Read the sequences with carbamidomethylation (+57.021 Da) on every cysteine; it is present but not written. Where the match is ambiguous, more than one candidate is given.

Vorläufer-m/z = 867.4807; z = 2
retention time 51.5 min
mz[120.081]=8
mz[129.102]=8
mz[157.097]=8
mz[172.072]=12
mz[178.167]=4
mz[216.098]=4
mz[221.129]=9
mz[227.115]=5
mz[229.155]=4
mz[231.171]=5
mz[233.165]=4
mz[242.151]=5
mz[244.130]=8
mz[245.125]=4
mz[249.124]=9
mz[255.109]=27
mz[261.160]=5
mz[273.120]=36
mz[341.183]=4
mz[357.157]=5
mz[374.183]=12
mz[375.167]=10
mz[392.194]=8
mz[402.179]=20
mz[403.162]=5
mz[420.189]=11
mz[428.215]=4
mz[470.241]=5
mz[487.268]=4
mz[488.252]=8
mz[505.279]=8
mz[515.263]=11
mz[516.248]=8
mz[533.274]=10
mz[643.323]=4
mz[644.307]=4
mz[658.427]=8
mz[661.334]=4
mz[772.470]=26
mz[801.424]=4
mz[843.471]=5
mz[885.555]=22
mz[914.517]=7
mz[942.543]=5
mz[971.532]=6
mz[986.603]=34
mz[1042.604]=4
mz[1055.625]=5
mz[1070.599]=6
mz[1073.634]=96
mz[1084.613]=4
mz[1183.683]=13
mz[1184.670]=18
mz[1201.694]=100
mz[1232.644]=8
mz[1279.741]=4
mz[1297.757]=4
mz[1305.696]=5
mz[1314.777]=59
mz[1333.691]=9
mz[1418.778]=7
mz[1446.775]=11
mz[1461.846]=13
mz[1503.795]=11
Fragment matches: y2 (231.171), y6 (658.427), y7 (772.470), y8 (885.555), y9 (986.603), y10 (1073.634), y11 (1201.694), y12 (1314.777), y13 (1461.846), b2 (172.072), b3 (273.120), b4 (420.189), b5 (533.274), b6 (661.334), b11 (1232.644), b12 (1333.691), b13 (1446.775), b14 (1503.795), y10-18 (1055.625), y11-18 (1183.683), y11-17 (1184.670), y12-17 (1297.757), b3-18 (255.109), b4-18 (402.179), b4-17 (403.162), b5-18 (515.263), b5-17 (516.248), b6-18 (643.323), b6-17 (644.307), a3 (245.125), a4 (392.194), a5 (505.279), a12 (1305.696), a13 (1418.778), int GV-28 (129.102), int GV (157.097), int NT (216.098), int TF-28 (221.129), int FL-28 (233.165), int LQ (242.151), int TF (249.124), int FL (261.160), Imm-F (120.081)
Leading candidate: GNTFLQSTINRTIGVL, high
PTMs: none
Theoretical neutral mass: 1732.9472 Da
Mass error: -0.2 ppm
Matched intensity: 85%
Backbone bonds with an ion: 13 of 15
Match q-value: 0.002
From protein: Microbial anti-inflammatory molecule (FAEPRAA2165_01342, C7H4X2)
Residues: 53-68
Protein's organism: Faecalibacterium duncaniae
Order not shown by the fragments: G1-N2, V15-L16

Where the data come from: The analysed material came from Faecalibacterium duncaniae. Sample details: strain: A2-165; medium: BHIS-GAC (brain heart infusion, yeast extract, glucose, acetate, cysteine); material: culture supernatant; extract: Oasis HLB solid-phase extraction, 10 kDa filtrate (peptides); time: 25 h (late stationary phase). No protease digestion was performed before the peptides were measured. The spectra come from Orbitrap Fusion Lumos, and fragmentation was by HCD.